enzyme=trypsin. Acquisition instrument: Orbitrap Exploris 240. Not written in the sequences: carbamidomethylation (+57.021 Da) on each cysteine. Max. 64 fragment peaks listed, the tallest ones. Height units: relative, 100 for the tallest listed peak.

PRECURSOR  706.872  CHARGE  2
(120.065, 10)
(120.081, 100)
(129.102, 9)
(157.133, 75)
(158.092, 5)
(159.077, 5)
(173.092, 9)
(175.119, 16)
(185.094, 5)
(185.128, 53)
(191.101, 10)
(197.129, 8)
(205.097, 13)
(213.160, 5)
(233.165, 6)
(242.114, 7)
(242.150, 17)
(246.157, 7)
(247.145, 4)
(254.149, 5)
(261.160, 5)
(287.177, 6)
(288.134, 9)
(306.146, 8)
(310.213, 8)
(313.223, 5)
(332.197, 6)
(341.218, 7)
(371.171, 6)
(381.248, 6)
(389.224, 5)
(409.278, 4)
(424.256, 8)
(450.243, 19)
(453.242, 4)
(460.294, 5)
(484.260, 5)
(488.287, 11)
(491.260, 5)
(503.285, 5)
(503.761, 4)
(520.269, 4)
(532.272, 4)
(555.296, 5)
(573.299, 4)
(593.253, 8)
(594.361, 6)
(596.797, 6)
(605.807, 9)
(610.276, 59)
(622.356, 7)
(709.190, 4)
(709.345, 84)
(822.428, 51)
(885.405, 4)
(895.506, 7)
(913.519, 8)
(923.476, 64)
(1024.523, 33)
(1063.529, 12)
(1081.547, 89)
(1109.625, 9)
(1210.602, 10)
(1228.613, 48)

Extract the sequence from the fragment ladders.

Neutral mass 1411.729 Da (precursor m/z 706.872, 2+).

y series, C-terminal end first, starting from the mass of water plus a proton (19.018):
y1 175.119: +156.101 = R
y2 246.157: +71.038 = A
y4 450.243: +204.086 = a gap consistent with F + G
y5 610.276: +160.033 = C(+57.02)
y6 709.345: +99.069 = V
y7 822.428: +113.083 = L/I
y8 923.476: +101.048 = T
y9 1024.523: +101.047 = T
y10 1081.547: +57.024 = G
y11 1228.613: +147.066 = F
Gap from the last y ion to MH+: 184.12 = a gap consistent with A + L/I

b series, N-terminal end first, starting from the mass of a proton (1.007):
b2 185.128: +184.121 = a gap consistent with A + L/I
b3 332.197: +147.069 = F

Sequence with mass gaps: {184.121}FGTTLVC{204.086}AR. Any L could be I.

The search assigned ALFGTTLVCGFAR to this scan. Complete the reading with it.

AL accounts for the 184.121 gap (calc. 184.121).
GF accounts for the 204.086 gap (calc. 204.090).
Total: 1411.728 Da calculated, 1411.729 Da from the precursor.

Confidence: very strong, 99%
Peak assignments: imm F (120.081), y10 (1081.547), y6 (709.345), a2 (157.133), y8 (923.476), y5 (610.276), b2 (185.128), y7 (822.428), y11 (1228.613), y9 (1024.523), y4 (450.243), y1 (175.119), FG internal (205.097), y10-H2O (1063.529), y11-H2O (1210.602), y11-H2O(2+) (605.807), FGT-H2O internal (288.134), FGT internal (306.146), y5-NH3 (593.253), y2 (246.157), b3 (332.197), LF-CO internal (233.165), y1-NH3 (158.092), LF internal (261.160), LV internal (213.160), GT internal (159.077), b6-H2O (573.299), y9-H2O(2+) (503.761), y10-H2O(2+) (532.272)